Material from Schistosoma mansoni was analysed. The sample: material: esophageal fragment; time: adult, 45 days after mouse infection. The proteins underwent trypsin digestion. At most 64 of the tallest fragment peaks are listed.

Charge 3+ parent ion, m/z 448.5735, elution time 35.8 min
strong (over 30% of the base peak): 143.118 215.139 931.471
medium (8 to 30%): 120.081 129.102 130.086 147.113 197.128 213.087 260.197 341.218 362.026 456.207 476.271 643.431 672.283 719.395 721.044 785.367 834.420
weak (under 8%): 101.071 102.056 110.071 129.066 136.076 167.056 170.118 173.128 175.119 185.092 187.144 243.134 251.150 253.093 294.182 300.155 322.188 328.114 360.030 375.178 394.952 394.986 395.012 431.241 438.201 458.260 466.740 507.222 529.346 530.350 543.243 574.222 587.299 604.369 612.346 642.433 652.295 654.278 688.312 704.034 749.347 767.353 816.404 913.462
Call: GIEIPDDKSEIK (high)
Modified residues: none; Elemental formula: C58H98N14O22; Calculated mass: 1342.6980 Da; Precursor mass error: +0.5 ppm; Matched intensity: 67%; Protein: Eukaryotic translation initiation factor 5B (A0A5K4FB40); Location: 140-151; Neutral mass: 1342.699 Da
Ions assigned:
143.118,a2
931.471,y8
215.139,IE-CO internal
129.102,y1-H2O
834.420,y7
719.395,y6
147.113,y1
672.283,PDDKSE internal
260.197,y2
476.271,y4
130.086,y1-NH3
213.087,PD internal
456.207,PDDK internal
604.369,y5
102.056,imm. E
243.134,IE internal
328.114,PDD internal
185.092,PD-CO internal
300.155,b3
816.404,y7-H2O
913.462,y8-H2O
543.243,PDDKS internal
458.260,y4-H2O
587.299,y10 2+